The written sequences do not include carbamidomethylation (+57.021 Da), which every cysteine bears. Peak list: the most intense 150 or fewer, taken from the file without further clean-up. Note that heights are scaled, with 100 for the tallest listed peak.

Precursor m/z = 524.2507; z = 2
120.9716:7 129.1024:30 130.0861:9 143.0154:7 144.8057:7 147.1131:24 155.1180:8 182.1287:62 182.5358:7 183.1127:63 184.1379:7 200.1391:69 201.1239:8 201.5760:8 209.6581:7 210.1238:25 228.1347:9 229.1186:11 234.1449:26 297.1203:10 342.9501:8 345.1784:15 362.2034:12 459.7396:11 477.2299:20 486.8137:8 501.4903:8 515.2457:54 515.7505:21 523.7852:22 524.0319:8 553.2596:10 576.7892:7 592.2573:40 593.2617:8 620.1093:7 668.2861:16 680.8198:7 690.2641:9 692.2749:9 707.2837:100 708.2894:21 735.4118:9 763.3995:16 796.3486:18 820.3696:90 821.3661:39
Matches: {"QVLDDDQSK": 0.99}
PTMs: none | Chemical formula: C42H70N12O19 | Calculated mass: 1046.4880 Da | Matched intensity: 69% | Cleavages seen: 7 of 8 | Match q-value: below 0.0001 | Organism: Trichoplusia ni | Order taken from the database: Q1-V2
Peak identities: y1-H2O = 129.10, y1-NH3 = 130.09, y1 = 147.11, a2 = 200.14, internal LD-CO = 201.12, b2-H2O = 210.12, b2 = 228.13, internal LD = 229.12, y2 = 234.14, y3-NH3 = 345.18, y3 = 362.20, y4 = 477.23, precursor-H2O 2+ = 515.25, precursor-H2O 2+ M+1 = 515.75, b5-H2O = 553.26, y5 = 592.26, y5 M+1 = 593.26, b6-H2O = 668.29, y6-NH3 = 690.26, y6 = 707.28, y6 M+1 = 708.29, b7-H2O = 796.35, y7 = 820.37, y7 M+1 = 821.37

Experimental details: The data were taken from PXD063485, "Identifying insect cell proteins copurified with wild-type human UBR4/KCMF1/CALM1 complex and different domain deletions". In terms of species, the sample is from Trichoplusia ni. Digest: trypsin. Acquisition details: instrument Orbitrap Exploris 480, fragmentation HCD.